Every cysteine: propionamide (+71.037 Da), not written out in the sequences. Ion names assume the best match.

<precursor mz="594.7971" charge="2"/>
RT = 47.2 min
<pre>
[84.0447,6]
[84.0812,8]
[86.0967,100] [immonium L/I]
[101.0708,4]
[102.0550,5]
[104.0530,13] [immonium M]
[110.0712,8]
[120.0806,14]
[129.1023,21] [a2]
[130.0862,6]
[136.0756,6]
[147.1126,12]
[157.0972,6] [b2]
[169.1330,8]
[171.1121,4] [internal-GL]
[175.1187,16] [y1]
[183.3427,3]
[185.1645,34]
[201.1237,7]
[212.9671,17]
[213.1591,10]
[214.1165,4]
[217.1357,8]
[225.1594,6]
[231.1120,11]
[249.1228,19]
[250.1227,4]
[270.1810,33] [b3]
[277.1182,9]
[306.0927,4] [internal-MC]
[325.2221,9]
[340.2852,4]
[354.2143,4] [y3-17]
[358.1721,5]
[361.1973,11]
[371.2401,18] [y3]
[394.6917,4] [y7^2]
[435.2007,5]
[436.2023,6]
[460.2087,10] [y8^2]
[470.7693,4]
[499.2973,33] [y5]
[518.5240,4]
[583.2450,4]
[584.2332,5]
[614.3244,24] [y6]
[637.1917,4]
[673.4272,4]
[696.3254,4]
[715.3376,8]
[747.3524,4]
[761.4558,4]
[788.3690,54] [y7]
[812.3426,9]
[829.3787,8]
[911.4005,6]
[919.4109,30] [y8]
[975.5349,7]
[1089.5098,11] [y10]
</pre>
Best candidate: VGLMCDGAPVR
ID confidence: very high
Other contenders: none
PTMs: only the fixed ones; Formula: C49H85N15O15S2; Calculated monoisotopic mass: 1187.5791 Da; Intensity explained: 54%; Source protein: Aminomethyltransferase, mitochondrial (AMT, P25285); Location: 315-325; Precursor neutral mass: 1187.580 Da

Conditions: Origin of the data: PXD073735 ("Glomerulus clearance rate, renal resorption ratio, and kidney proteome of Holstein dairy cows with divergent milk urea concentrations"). Sample: Bos taurus. Sample details: strain: German Holstein; material: kidney cortex and medulla; medium: total mixed ration, 15% crude protein. The protease used was trypsin. The spectra were recorded on Q Exactive HF.